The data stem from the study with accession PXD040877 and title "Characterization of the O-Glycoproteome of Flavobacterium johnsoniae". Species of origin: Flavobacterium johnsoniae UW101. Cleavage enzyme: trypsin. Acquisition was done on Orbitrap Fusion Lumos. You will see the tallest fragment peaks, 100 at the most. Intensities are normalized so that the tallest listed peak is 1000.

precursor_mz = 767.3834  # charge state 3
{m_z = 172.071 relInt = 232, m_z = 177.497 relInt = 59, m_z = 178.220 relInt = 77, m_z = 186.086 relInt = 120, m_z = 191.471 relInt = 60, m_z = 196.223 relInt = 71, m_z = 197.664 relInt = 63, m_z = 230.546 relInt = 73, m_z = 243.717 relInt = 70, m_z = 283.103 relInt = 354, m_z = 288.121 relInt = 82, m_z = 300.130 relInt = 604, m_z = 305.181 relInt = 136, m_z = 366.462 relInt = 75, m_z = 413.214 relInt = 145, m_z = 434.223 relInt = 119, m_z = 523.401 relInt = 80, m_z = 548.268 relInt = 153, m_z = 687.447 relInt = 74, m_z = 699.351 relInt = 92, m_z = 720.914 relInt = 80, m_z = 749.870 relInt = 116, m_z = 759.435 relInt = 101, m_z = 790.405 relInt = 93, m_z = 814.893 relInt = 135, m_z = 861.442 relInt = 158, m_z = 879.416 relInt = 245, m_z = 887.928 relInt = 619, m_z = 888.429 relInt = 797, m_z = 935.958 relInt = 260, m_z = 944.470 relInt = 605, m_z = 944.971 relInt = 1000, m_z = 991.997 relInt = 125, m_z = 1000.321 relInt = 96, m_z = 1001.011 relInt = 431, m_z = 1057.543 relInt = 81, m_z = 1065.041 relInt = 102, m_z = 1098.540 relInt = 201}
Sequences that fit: {"NGQIIFERYNGFANKNEGTK": 0.99}
PTMs: none; Chemical formula: C101H154N30O32; Calculated mass: 2299.1345 Da; Source protein: Beta-lactamase (Fjoh_4788, A5FAH8); Location: 88-107; Organism: Flavobacterium johnsoniae
What each peak is: 305.181 (y3); 434.223 (y4); 548.268 (y5); 790.405 (y7); 861.442 (y8); 749.870 (y13++); 887.928 (y15++); 944.470 (y16++); 1001.011 (y17++); 1065.041 (y18++); 172.071 (b2); 300.130 (b3); 413.214 (b4); 879.416 (y15-NH3++); 935.958 (y16-NH3++); 991.997 (y17-H2O++); 283.103 (b3-NH3); 186.086 (internal GQ); 288.121 (internal EGT); 888.429 (y15++ 13C); 944.971 (y16++ 13C)